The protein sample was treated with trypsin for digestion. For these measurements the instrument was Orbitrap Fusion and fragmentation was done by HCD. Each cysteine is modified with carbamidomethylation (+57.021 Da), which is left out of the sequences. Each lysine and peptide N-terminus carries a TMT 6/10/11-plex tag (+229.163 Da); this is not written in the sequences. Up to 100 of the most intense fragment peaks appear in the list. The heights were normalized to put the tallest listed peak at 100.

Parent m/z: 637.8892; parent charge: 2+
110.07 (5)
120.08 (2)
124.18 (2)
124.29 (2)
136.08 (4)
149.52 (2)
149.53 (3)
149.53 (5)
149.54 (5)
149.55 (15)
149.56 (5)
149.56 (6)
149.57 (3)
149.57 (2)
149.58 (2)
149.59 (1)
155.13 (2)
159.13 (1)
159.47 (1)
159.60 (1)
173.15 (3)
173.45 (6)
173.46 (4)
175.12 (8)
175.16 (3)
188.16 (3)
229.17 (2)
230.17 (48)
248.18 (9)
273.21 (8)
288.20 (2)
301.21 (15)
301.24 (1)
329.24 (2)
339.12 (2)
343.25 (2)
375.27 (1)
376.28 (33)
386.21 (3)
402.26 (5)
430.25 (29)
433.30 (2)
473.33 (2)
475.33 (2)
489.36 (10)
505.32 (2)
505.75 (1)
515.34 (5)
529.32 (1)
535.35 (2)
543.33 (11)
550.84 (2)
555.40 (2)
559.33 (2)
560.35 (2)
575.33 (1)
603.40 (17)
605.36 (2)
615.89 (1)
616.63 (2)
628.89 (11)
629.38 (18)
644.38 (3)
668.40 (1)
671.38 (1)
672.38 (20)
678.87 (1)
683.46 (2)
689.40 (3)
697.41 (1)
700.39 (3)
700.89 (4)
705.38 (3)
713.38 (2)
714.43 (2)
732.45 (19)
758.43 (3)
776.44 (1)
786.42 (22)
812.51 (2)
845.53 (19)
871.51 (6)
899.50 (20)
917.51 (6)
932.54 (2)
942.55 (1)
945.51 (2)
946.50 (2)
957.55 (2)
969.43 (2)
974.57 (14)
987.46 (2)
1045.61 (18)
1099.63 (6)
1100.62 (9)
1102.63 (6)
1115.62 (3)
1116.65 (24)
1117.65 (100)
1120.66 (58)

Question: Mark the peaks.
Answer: whole tag (230.17), y1 (376.28), b2 (430.25), b5 (786.42), b6 (899.50), b4 (672.38), y5 (845.53), y4 (732.45), precursor-NH3++ (629.38), y3 (603.40), b1 (301.21), y6 (974.57), precursor-H2O++ (628.89), b3 (543.33), y2 (489.36), a1 (273.21), a6 (871.51), a3 (515.34), a2 (402.26), a4 (644.38), a5 (758.43), y4-H2O (714.43), y6-NH3 (957.55)

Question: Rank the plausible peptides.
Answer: AEIENIK (very high, 99%)

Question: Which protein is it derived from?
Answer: Keratin, type II cytoskeletal 4 (KRT4, P19013), residues 367 to 373; number of other genes with the same peptide: 1.